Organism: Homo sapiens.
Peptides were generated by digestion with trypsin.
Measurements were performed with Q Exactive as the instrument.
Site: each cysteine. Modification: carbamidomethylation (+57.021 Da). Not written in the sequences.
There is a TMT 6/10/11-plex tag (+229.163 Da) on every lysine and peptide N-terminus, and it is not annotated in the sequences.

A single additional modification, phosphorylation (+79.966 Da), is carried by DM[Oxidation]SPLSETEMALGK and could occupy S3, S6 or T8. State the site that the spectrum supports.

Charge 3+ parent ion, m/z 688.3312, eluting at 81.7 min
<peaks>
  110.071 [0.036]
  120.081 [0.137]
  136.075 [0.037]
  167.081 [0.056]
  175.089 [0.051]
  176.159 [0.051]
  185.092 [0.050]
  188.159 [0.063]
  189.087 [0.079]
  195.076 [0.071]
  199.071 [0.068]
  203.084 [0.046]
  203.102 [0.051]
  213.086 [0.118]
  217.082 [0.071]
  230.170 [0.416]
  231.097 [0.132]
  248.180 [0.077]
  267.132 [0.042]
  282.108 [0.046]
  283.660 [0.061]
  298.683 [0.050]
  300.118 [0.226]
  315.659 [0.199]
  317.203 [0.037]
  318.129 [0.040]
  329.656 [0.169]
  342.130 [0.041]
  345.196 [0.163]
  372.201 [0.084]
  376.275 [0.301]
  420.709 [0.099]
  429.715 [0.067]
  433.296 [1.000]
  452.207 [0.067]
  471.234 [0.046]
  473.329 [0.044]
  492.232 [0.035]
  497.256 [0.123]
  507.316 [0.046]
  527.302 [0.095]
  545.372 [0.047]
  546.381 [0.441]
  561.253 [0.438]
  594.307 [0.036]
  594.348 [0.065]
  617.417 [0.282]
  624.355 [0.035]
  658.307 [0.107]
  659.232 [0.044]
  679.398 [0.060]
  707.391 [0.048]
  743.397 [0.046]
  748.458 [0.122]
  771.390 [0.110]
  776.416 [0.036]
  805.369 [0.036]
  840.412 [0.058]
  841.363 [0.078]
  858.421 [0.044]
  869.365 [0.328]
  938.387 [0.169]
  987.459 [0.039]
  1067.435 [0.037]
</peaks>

There is a fit between b3 at 659.232 and b5 at 869.365 and S3, and none between b3 at 659.232 and b5 at 869.365 and S6. The signal assigned to b3 at 659.232 and b5 at 869.365 is compatible with S3 and not with T8. The peptide is DM[Oxidation]S[Phospho]PLSETEMALGK, with the modification on S3.

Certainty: 99%
Peaks accounted for:
| m/z | ion |
|---|---|
| 175.089 | internal-MA-CO |
| 189.087 | internal-SE-CO |
| 199.071 | internal-SE-H2O |
| 203.084 | internal-MA |
| 203.102 | internal-ET-CO |
| 213.086 | internal-ET-H2O |
| 217.082 | internal-SE |
| 230.170 | intact tag |
| 231.097 | internal-ET |
| 300.118 | internal-SET-H2O |
| 317.203 | a1 |
| 318.129 | internal-SET |
| 345.196 | b1 |
| 376.275 | y1 |
| 433.296 | y2 |
| 492.232 | b2 |
| 546.381 | y3 |
| 561.253 | b3-H3PO4 |
| 617.417 | y4 |
| 658.307 | b4-H3PO4 |
| 659.232 | b3 |
| 748.458 | y5 |
| 771.390 | b5-H3PO4 |
| 805.369 | b5-CH4SO |
| 858.421 | b6-H3PO4 |
| 869.365 | b5 |
| 938.387 | b6-H2O |
| 987.459 | b7-H3PO4 |
| 1067.435 | b7-H2O |